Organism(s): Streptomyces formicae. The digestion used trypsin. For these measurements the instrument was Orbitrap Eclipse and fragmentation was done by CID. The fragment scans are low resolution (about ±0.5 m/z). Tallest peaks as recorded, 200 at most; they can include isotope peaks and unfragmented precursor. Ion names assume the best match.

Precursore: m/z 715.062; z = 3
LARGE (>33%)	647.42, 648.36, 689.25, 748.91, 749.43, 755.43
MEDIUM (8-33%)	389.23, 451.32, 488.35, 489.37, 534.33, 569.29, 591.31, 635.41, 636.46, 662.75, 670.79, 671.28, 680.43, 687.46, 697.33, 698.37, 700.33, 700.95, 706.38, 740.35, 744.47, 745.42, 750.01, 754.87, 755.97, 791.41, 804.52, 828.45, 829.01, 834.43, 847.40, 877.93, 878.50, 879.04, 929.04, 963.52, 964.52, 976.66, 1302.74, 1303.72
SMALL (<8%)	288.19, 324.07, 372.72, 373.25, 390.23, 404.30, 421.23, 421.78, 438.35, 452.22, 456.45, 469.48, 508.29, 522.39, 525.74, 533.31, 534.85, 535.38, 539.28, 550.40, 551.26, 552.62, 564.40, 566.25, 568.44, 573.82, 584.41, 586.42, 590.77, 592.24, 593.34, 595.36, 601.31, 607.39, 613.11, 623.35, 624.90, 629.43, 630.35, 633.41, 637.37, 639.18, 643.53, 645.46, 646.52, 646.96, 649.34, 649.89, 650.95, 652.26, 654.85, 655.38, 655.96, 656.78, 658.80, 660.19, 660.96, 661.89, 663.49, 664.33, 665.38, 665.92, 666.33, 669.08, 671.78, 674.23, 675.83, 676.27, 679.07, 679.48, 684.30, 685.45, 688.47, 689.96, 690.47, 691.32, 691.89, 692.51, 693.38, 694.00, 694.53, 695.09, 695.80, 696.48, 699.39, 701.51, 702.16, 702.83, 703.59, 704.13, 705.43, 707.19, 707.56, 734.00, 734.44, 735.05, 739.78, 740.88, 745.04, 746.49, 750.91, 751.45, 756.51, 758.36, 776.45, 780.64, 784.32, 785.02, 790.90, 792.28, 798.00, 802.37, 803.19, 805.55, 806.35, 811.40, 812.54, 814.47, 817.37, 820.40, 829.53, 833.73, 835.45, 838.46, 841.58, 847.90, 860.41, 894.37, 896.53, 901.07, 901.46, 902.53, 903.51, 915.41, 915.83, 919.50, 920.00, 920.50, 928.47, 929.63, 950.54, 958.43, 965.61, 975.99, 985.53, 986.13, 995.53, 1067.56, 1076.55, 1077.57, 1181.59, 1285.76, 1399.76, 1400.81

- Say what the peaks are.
  288.19 = y2 +IR | 389.23 = y3 +T | 488.35 = y4 +V | 635.41 = y5 +F | 706.38 = y6 +A | 834.43 = y7 +Q | 963.52 = y8 +E | 1302.74 = y11 +PEL | 1399.76 = y12 +P | 700.33 = y12(2+) | 748.91 = y13(2+) +P | 404.30 = b1 +[+304.2071]-V | 533.31 = b2 +E | 647.42 = b3 +N | 744.47 = b4 +P | 841.58 = b5 +P | 1067.56 = b7 +PE | 534.33 = b7(2+) | 591.31 = b8(2+) +L | 754.87 = b11(2+) +EQA | 828.45 = b12(2+) +F | 877.93 = b13(2+) +V | 390.23 = y3 iso1 | 489.37 = y4 iso1 | 636.46 = y5 iso1 | 648.36 = b3 iso1 | 707.19 = y6 iso1 | 835.45 = y7 iso1

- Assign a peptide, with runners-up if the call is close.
  - [+304.2071]-VENPPPELEQAFVTIR - 99%